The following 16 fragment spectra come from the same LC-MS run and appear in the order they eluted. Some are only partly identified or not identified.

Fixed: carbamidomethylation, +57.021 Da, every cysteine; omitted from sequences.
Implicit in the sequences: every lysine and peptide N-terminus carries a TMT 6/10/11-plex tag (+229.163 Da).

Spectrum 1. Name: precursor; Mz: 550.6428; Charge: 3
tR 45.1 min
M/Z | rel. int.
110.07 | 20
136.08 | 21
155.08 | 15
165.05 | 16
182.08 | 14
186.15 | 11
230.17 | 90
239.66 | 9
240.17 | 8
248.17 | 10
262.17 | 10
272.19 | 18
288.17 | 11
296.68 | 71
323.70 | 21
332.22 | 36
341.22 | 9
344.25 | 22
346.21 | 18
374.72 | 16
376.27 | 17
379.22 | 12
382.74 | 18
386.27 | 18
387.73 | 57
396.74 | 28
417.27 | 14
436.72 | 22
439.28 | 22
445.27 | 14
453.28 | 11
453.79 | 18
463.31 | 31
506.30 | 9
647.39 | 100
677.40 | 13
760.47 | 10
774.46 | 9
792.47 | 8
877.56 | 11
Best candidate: RHS[+79.9663]VTLPSSK (0.98)
Formula: C63[13C]8H123N18[15N]2O22P
Calculated mass: 1648.9068 Da
Precursor mass error: -0.1 ppm
Protein's organism: Homo sapiens
Observed mass: 1648.907 Da
Order not shown by the fragments: S3-T5, P7-S8
Explained peaks:
| m/z | ion |
|---|---|
| 647.39 | y4 |
| 230.17 | tag ion |
| 296.68 | b3-98^2 |
| 463.31 | y2 |
| 396.74 | b5-98^2 |
| 436.72 | b5-18^2 |
| 110.07 | H immonium |
| 346.21 | b4-98^2 |
| 386.27 | b1 |
| 376.27 | y1 |
| 453.28 | b6-98^2 |
| 262.17 | b2^2 |
| 760.47 | y5 |
| 506.30 | b2-17 |
| 792.47 | b5-98 |

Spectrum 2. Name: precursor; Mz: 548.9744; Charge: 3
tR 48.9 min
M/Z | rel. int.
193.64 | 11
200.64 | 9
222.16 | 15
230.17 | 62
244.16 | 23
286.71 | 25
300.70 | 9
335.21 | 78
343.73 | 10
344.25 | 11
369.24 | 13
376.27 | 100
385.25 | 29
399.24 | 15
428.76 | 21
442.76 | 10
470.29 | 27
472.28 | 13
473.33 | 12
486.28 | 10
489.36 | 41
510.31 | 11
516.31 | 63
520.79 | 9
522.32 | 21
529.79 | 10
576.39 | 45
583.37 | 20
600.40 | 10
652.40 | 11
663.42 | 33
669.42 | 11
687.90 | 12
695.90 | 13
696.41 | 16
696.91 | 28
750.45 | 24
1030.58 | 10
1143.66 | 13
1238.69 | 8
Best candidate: RTIS[+79.9663]QSSSLK (0.99)
Formula: C61[13C]8H124N17[15N]2O24P
Calculated mass: 1643.9013 Da
Precursor mass error: +0.0 ppm
Protein's organism: Homo sapiens
Observed mass: 1643.901 Da
Order not shown by the fragments: S4-Q5
Explained peaks:
| m/z | ion |
|---|---|
| 376.27 | y1 |
| 335.21 | b4-98^2 |
| 516.31 | prec-98^3 |
| 230.17 | tag ion |
| 576.39 | y3 |
| 489.36 | y2 |
| 663.42 | y4 |
| 470.29 | b2-17 |
| 750.45 | y5 |
| 244.16 | b2^2 |
| 583.37 | b3-17 |
| 399.24 | b5-98^2 |
| 669.42 | b4-98 |
| 193.64 | b1^2 |
| 442.76 | b6-98^2 |
| 600.40 | b3 |
| 529.79 | b8-98^2 |
| 486.28 | b7-98^2 |
| 300.70 | b3^2 |

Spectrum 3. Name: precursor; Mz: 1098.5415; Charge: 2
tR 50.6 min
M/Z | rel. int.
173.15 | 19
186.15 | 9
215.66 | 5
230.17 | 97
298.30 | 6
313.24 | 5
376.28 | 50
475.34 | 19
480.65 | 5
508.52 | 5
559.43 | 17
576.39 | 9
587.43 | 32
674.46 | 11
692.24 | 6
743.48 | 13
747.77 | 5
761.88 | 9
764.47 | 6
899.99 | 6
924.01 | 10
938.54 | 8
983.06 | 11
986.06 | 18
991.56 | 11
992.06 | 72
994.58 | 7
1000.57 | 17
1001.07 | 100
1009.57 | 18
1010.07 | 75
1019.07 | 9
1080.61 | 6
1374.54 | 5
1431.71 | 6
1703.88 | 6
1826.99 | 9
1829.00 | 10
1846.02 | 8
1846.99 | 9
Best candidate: KSS[+79.9663]SYS[+79.9663]SSSTTVK (0.20); or KSS[+79.9663]S[+79.9663]YSSSSTTVK (0.15); or KSS[+79.9663]SY[+79.9663]SSSSTTVK (0.10); or KSSS[+79.9663]YS[+79.9663]SSSTTVK (0.10); or something unlisted (0.45)
Observed mass: 2195.068 Da
Explained peaks, taking the likeliest candidate:
| m/z | ion |
|---|---|
| 230.17 | tag ion |
| 376.28 | y1 |
| 587.43 | b1 |
| 475.34 | y2 |
| 559.43 | a1 |
| 743.48 | b3-98 |
| 674.46 | b2 |
| 576.39 | y3 |
| 938.54 | y7 |
| 764.47 | y5 |

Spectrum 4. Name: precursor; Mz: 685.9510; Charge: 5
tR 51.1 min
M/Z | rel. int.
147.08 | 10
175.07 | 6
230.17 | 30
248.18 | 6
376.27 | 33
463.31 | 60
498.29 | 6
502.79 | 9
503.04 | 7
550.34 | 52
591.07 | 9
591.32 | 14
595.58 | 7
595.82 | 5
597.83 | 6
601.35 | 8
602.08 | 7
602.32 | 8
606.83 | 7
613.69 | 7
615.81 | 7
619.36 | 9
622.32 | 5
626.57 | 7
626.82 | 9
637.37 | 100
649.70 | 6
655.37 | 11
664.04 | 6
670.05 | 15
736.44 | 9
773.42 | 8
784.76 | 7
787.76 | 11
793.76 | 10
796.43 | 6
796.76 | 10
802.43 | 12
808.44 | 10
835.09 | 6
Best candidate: unidentified
Observed mass: 3424.719 Da

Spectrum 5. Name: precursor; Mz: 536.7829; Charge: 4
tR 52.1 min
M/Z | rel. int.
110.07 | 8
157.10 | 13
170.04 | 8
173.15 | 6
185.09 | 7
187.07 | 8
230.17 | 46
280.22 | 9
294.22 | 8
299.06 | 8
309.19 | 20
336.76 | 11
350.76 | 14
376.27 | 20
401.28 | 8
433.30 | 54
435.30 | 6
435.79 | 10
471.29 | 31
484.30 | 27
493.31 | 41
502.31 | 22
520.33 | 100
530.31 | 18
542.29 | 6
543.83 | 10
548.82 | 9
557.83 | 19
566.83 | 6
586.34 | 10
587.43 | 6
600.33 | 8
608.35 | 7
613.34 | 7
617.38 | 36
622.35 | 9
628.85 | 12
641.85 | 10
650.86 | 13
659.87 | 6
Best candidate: KLTS[+79.9663]DEEGEPSGK (0.90); or KLT[+79.9663]SDEEGEPSGK (0.10)
Formula: C80[13C]12H154N18[15N]3O34P
Calculated mass: 2143.1018 Da
Precursor mass error: +0.3 ppm
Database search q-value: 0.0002
Protein's organism: Homo sapiens
Observed mass: 2143.102 Da
Order not shown by the fragments: S4-D5, E6-E9
Explained peaks, taking the likeliest candidate:
| m/z | ion |
|---|---|
| 520.33 | y3 |
| 433.30 | y2 |
| 230.17 | tag ion |
| 493.31 | b5-98^2 |
| 617.38 | y4 |
| 502.31 | y3-18 |
| 309.19 | y4^2 |
| 376.27 | y1 |
| 557.83 | b6-98^2 |
| 350.76 | b2^2 |
| 157.10 | internal PS-28 |
| 650.86 | b8-98^2 |
| 435.79 | b4-98^2 |
| 622.35 | b7-98^2 |
| 401.28 | b3^2 |
| 294.22 | b1^2 |
| 187.07 | internal EG |
| 185.09 | internal PS |
| 542.29 | b5^2 |
| 587.43 | b1 |

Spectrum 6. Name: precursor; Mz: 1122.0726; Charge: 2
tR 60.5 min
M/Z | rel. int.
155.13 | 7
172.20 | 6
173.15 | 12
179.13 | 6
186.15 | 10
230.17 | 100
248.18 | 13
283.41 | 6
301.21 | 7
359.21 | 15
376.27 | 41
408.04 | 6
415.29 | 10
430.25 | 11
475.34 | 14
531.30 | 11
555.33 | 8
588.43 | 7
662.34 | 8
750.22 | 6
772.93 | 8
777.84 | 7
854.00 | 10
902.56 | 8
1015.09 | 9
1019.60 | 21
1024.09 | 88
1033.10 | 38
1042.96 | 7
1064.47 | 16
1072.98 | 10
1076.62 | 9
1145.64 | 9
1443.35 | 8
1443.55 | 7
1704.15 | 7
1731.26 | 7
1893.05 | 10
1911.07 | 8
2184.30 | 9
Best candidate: EATMKGS[+79.9663]SSAS[+79.9663]IVK (0.35); or EATMKGS[+79.9663]SS[+79.9663]ASIVK (0.30); or EATMKGS[+79.9663]S[+79.9663]SASIVK (0.25)
Protein's organism: Homo sapiens
Observed mass: 2242.131 Da
Explained peaks, taking the likeliest candidate:
| m/z | ion |
|---|---|
| 230.17 | tag ion |
| 376.27 | y1 |
| 1019.60 | b5 |
| 359.21 | b1 |
| 475.34 | y2 |
| 430.25 | b2 |
| 531.30 | b3 |
| 1145.64 | b7-98 |
| 1076.62 | b6 |
| 662.34 | b4 |
| 902.56 | y7-98 |
| 588.43 | y3 |

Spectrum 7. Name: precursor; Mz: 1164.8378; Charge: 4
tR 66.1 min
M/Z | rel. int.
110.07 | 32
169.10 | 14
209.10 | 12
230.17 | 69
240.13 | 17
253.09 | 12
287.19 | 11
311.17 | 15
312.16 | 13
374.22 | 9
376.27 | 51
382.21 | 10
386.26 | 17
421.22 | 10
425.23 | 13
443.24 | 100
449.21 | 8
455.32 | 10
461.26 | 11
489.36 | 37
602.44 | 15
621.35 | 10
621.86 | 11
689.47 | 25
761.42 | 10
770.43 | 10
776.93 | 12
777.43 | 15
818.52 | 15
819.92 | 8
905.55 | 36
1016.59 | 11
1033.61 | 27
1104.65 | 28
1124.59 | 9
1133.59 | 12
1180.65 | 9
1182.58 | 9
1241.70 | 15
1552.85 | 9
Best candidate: GSSPQNTTT[+79.9663]PKPSVEGQQPAAAAACEPVDHAQSESILK (0.45); or GSSPQNT[+79.9663]TTPKPSVEGQQPAAAAACEPVDHAQSESILK (0.20); or GSSPQNTT[+79.9663]TPKPSVEGQQPAAAAACEPVDHAQSESILK (0.15); or GSS[+79.9663]PQNTTTPKPSVEGQQPAAAAACEPVDHAQSESILK (0.10)
Protein's organism: Homo sapiens
Observed mass: 4655.322 Da
Explained peaks, taking the likeliest candidate:
| m/z | ion |
|---|---|
| 443.24 | b3-18 |
| 230.17 | tag ion |
| 376.27 | y1 |
| 489.36 | y2 |
| 905.55 | y6 |
| 110.07 | H immonium |
| 1104.65 | y8 |
| 1033.61 | y7 |
| 689.47 | y4 |
| 240.13 | internal PAA |
| 602.44 | y3 |
| 818.52 | y5 |
| 777.43 | y12^2 M+1 |
| 1241.70 | y9 |
| 311.17 | internal PAAA |
| 169.10 | internal PA |
| 312.16 | internal PVD |
| 776.93 | y12^2 |
| 209.10 | internal HA |
| 253.09 | internal DH |
| 1016.59 | y7-17 |
| 287.19 | b1 |
| 461.26 | b3 |
| 621.86 | y9^2 M+1 |
| 455.32 | internal PK |
| 770.43 | b11-98^2 |
| 621.35 | y9^2 |
| 382.21 | internal PAAAA |
| 1552.85 | y12 |
| 374.22 | b2 |
| 449.21 | internal PVDH |

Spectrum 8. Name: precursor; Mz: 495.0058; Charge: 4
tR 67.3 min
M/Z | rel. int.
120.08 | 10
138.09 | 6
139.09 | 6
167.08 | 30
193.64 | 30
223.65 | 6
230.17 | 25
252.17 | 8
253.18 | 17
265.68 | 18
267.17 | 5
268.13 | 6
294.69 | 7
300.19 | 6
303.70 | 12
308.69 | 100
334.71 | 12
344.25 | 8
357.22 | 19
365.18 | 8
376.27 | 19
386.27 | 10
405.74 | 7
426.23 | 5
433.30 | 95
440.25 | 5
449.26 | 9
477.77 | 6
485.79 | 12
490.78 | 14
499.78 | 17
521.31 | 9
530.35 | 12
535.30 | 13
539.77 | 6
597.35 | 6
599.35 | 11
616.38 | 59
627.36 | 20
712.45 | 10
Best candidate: RFT[+79.9663]PPSTALS[+79.9663]PGK (0.99)
Formula: C77[13C]8H141N19[15N]2O28P2
Calculated mass: 1975.9939 Da
Precursor mass error: +0.1 ppm
Protein's organism: Homo sapiens
Observed mass: 1975.994 Da
Order not shown by the fragments: T3-S10
Explained peaks:
| m/z | ion |
|---|---|
| 308.69 | b3-98^2 |
| 433.30 | y2 |
| 616.38 | b3-98 |
| 193.64 | b1^2 |
| 230.17 | tag ion |
| 376.27 | y1 |
| 357.22 | b4-98^2 |
| 265.68 | y3^2 |
| 499.78 | b7-98^2 |
| 535.30 | b8-98^2 |
| 530.35 | y3 |
| 386.27 | b1 |
| 712.45 | y5-98 |
| 120.08 | F immonium |
| 449.26 | b6-98^2 |
| 405.74 | b5-98^2 |
| 539.77 | b7-18^2 |
| 300.19 | y4-98^2 |
| 267.17 | b2^2 |

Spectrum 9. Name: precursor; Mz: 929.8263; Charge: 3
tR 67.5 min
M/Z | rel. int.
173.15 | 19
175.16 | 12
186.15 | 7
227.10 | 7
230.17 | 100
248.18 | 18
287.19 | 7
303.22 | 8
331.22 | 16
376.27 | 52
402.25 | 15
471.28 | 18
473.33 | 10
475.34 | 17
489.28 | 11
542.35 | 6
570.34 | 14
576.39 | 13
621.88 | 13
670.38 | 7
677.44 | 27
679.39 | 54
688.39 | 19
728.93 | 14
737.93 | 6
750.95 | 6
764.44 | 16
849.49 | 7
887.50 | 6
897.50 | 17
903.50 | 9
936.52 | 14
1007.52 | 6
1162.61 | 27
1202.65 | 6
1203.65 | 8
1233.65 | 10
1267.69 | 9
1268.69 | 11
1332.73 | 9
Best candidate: TAS[+79.9663]VLSKDDVAPESGDTTVK (0.50); or TASVLS[+79.9663]KDDVAPESGDTTVK (0.50)
Protein's organism: Homo sapiens
Observed mass: 2786.457 Da
Explained peaks, taking the likeliest candidate:
| m/z | ion |
|---|---|
| 230.17 | tag ion |
| 679.39 | b9-98^2 |
| 376.27 | y1 |
| 677.44 | y4 |
| 1162.61 | y9 |
| 471.28 | b3-98 |
| 475.34 | y2 |
| 331.22 | b1 |
| 764.44 | b11-98^2 |
| 402.25 | b2 |
| 728.93 | b10-98^2 |
| 570.34 | b4-98 |
| 936.52 | y7 |
| 576.39 | y3 |
| 621.88 | b8-98^2 |
| 1233.65 | y10 |
| 1332.73 | y11 |
| 303.22 | a1 |
| 849.49 | y6 |
| 227.10 | internal PE |

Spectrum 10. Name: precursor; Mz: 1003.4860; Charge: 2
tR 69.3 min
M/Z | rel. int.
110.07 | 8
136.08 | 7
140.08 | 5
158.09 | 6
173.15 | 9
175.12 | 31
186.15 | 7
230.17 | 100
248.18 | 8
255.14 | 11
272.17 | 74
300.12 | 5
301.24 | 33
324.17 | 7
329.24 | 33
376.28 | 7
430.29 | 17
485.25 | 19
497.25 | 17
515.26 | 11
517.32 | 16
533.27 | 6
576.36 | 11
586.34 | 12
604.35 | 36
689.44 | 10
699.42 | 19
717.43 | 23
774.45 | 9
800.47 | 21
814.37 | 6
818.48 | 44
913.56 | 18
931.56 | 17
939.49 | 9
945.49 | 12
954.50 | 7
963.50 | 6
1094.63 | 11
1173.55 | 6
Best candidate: VTSSITIYPSDSSS[+79.9663]PR (0.55); or VTSSITIYPS[+79.9663]DSSSPR (0.30); or VTSSITIYPSDS[+79.9663]SSPR (0.05)
Protein's organism: Homo sapiens
Observed mass: 2004.957 Da
Explained peaks, taking the likeliest candidate:
| m/z | ion |
|---|---|
| 230.17 | tag ion |
| 272.17 | y2 |
| 818.48 | b6 |
| 604.35 | b4 |
| 329.24 | b1 |
| 301.24 | a1 |
| 175.12 | y1 |
| 717.43 | b5 |
| 800.47 | b6-18 |
| 699.42 | b5-18 |
| 913.56 | b7-18 |
| 430.29 | b2 |
| 931.56 | b7 |
| 517.32 | b3 |
| 586.34 | b4-18 |
| 515.26 | y5-98 |
| 255.14 | y2-17 |
| 1094.63 | b8 |
| 576.36 | a4 |
| 689.44 | a5 |
| 136.08 | Y immonium |
| 954.50 | prec-98^2 |
| 814.37 | y8-98 |
| 158.09 | y1-17 |
| 300.12 | internal PSD |

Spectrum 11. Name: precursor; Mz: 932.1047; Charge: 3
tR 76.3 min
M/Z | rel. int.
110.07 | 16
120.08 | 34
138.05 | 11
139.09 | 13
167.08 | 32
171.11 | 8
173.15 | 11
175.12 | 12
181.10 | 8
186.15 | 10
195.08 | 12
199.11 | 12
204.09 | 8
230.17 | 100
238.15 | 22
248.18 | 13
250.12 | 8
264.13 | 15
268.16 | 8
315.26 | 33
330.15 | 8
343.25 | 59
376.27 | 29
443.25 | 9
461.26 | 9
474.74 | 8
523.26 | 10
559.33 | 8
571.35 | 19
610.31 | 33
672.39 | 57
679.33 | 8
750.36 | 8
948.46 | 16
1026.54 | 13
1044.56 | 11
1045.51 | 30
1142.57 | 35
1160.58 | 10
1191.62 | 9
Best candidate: IPMTPTSSFVS[+79.9663]PPPPTAS[+79.9663]PHSNR (0.98)
Formula: C114[13C]4H187N30[15N]O41P2S
Calculated mass: 2793.2801 Da
Precursor mass error: +4.3 ppm
Protein's organism: Homo sapiens
Observed mass: 2793.292 Da
Order not shown by the fragments: P2-M3, P5-S8, V10-S18, P19-N22
Explained peaks:
| m/z | ion |
|---|---|
| 230.17 | tag ion |
| 343.25 | b1 |
| 672.39 | b4 |
| 1142.57 | y11-98 |
| 120.08 | F immonium |
| 610.31 | y5 |
| 315.26 | a1 |
| 1045.51 | y10-98 |
| 571.35 | b3 |
| 948.46 | y9-98 |
| 110.07 | H immonium |
| 1026.54 | b8-18 |
| 199.11 | internal TP |
| 175.12 | y1 |
| 1044.56 | b8 |
| 523.26 | y10-98^2 |
| 1191.62 | b9 |
| 181.10 | internal TP-18 |
| 171.11 | internal TP-28 |
| 474.74 | y9-98^2 |
| 679.33 | y6-98 |
| 750.36 | y7-98 |
| 330.15 | internal PMT |

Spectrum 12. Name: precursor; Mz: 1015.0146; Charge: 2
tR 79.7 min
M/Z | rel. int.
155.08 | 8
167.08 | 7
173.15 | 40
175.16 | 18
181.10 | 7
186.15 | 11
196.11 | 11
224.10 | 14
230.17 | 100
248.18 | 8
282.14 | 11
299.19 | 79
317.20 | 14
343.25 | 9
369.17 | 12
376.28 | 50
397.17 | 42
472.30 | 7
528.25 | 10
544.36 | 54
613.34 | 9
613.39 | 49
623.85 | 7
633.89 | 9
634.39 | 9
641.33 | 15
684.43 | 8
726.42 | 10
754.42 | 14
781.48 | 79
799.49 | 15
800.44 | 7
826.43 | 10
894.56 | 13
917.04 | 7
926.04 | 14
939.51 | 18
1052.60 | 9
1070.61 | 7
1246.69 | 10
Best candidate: S[+79.9663]PPTTMLLPAS[+79.9663]PAK (0.80); or SPPT[+79.9663]TMLLPAS[+79.9663]PAK (0.10); or SPPTT[+79.9663]MLLPAS[+79.9663]PAK (0.10)
Protein's organism: Homo sapiens
Observed mass: 2028.015 Da
Explained peaks, taking the likeliest candidate:
| m/z | ion |
|---|---|
| 230.17 | tag ion |
| 781.48 | y6-98 |
| 544.36 | y3 |
| 376.28 | y1 |
| 613.39 | y4-98 |
| 397.17 | b1 |
| 939.51 | b7-98 |
| 641.33 | internal PPTTML |
| 894.56 | y7-98 |
| 369.17 | a1 |
| 528.25 | internal PPTTM |
| 826.43 | b6-98 |
| 1052.60 | b8-98 |
| 684.43 | y5-98 |

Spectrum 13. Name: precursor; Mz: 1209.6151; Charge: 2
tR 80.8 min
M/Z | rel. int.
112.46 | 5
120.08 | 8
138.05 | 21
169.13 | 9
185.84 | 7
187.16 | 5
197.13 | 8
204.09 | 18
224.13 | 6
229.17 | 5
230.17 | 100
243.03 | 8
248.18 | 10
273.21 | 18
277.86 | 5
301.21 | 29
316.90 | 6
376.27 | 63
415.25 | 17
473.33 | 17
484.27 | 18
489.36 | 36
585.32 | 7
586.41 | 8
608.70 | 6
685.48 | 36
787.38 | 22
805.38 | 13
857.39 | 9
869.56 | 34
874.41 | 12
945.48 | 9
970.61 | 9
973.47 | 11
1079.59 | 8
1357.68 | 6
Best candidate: ANSTSDS[+79.9663]VFTETPSPVLK (0.60); or ANS[+79.9663]TSDSVFTETPSPVLK (0.20); or ANSTSDSVFT[+79.9663]ETPSPVLK (0.10)
Protein's organism: Homo sapiens
Observed mass: 2417.216 Da
Explained peaks, taking the likeliest candidate:
| m/z | ion |
|---|---|
| 230.17 | tag ion |
| 376.27 | y1 |
| 489.36 | y2 |
| 685.48 | y4 |
| 869.56 | y6 |
| 301.21 | b1 |
| 787.38 | b6-18 |
| 273.21 | a1 |
| 484.27 | b3-18 |
| 415.25 | b2 |
| 805.38 | b6 |
| 874.41 | b7-98 |
| 973.47 | b8-98 |
| 970.61 | y7 |
| 169.13 | internal PV-28 |
| 197.13 | internal PV |
| 120.08 | F immonium |
| 585.32 | b4-18 |

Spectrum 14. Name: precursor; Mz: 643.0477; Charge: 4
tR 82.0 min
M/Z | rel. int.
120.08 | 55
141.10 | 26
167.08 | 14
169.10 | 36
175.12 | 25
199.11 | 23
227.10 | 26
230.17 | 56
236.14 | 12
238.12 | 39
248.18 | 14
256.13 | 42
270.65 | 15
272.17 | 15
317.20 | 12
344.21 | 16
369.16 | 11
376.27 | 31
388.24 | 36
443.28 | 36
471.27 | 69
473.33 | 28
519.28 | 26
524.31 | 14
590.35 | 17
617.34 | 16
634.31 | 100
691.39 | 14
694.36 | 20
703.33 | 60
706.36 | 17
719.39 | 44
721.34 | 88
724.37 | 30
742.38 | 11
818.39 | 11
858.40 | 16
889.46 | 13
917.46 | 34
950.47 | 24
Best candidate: SAMDSPVPASMFAPEPSS[+79.9663]PGAAR (0.90); or SAMDSPVPASMFAPEPS[+79.9663]SPGAAR (0.05)
Formula: C104[13C]4H171N27[15N]O38PS2
Calculated mass: 2568.1593 Da
Precursor mass error: +0.9 ppm
Protein's organism: Homo sapiens
Observed mass: 2568.162 Da
Order not shown by the fragments: P8-S18, P19-A22
Explained peaks, taking the likeliest candidate:
| m/z | ion |
|---|---|
| 634.31 | b4 |
| 721.34 | b5 |
| 471.27 | y5 |
| 703.33 | b5-18 |
| 230.17 | tag ion |
| 120.08 | F immonium |
| 256.13 | internal PAS |
| 238.12 | internal PAS-18 |
| 169.10 | internal PA |
| 388.24 | b2 |
| 917.46 | b7 |
| 724.37 | y8-98 |
| 141.10 | internal PA-28 |
| 519.28 | b3 |
| 227.10 | internal PE |
| 175.12 | y1 |
| 950.47 | y10-98 |
| 199.11 | internal PE-28 |
| 270.65 | y6-98^2 |
| 889.46 | a7 |
| 317.20 | b1 |
| 236.14 | y5^2 |
| 818.39 | b6 |

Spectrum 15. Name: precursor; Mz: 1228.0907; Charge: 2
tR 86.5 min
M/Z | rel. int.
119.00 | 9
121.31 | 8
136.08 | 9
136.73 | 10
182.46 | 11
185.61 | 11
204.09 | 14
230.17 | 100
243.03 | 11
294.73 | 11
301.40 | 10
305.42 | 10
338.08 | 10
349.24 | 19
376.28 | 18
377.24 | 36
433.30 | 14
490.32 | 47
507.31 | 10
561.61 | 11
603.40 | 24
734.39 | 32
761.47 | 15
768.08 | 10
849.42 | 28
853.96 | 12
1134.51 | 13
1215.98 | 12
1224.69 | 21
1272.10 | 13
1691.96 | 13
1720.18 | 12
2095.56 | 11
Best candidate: FLEDDTS[+79.9663]DPTYTSALGGK (0.45); or FLEDDT[+79.9663]SDPTYTSALGGK (0.35); or FLEDDTSDPTYT[+79.9663]SALGGK (0.05); or FLEDDTSDPT[+79.9663]YTSALGGK (0.05)
Protein's organism: Homo sapiens
Observed mass: 2454.167 Da
Explained peaks, taking the likeliest candidate:
| m/z | ion |
|---|---|
| 230.17 | tag ion |
| 490.32 | b2 |
| 377.24 | b1 |
| 734.39 | b4 |
| 849.42 | b5 |
| 603.40 | y4 |
| 349.24 | a1 |
| 376.28 | y1 |
| 761.47 | y6 |
| 433.30 | y2 |
| 1134.51 | b8-98 |
| 136.08 | Y immonium |

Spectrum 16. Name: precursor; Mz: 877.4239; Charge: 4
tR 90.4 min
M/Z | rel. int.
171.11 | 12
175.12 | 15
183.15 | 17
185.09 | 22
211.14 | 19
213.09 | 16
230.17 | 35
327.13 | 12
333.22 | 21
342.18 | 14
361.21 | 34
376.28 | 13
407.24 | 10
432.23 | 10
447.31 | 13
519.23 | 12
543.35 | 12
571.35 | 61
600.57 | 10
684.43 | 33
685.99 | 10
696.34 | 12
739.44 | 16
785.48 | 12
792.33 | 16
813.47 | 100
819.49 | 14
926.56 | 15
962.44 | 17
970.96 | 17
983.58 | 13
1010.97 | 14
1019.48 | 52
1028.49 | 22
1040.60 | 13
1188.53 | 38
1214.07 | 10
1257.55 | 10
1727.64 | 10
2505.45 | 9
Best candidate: MPLLELGGETTPPLSTERS[+79.9663]PEAVGSECPSR (0.90)
Formula: C142[13C]4H242N38[15N]O54PS2
Calculated mass: 3505.6673 Da
Precursor mass error: -0.2 ppm
Protein's organism: Homo sapiens
Observed mass: 3505.666 Da
Order not shown by the fragments: P2-L3, E9-S19, P20-E21, A22-V23, G24-E26, C27-S29
Explained peaks:
| m/z | ion |
|---|---|
| 813.47 | b5 |
| 571.35 | b3 |
| 1019.48 | y19-98^2 |
| 1188.53 | y11 |
| 230.17 | tag ion |
| 361.21 | b1 |
| 684.43 | b4 |
| 185.09 | internal PS |
| 333.22 | a1 |
| 211.14 | internal PL |
| 183.15 | internal PL-28 |
| 970.96 | y18-98^2 |
| 962.44 | y9 |
| 792.33 | y7 |
| 926.56 | b6 |
| 175.12 | y1 |
| 342.18 | y3-17 |
| 1040.60 | b8 |
| 983.58 | b7 |
| 519.23 | y4 |
| 785.48 | a5 |
| 171.11 | internal LG |
| 543.35 | a3 |
| 1257.55 | y12-98 |

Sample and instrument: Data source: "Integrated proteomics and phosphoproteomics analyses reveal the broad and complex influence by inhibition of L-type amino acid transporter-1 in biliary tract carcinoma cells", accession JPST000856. The sample originates from Homo sapiens. Sample conditions: strain: HuCCT1; material: biliary tract cancer cells; extract: IMAC phosphopeptide enrichment. The digestion used trypsin. Note that the instrument was Q Exactive.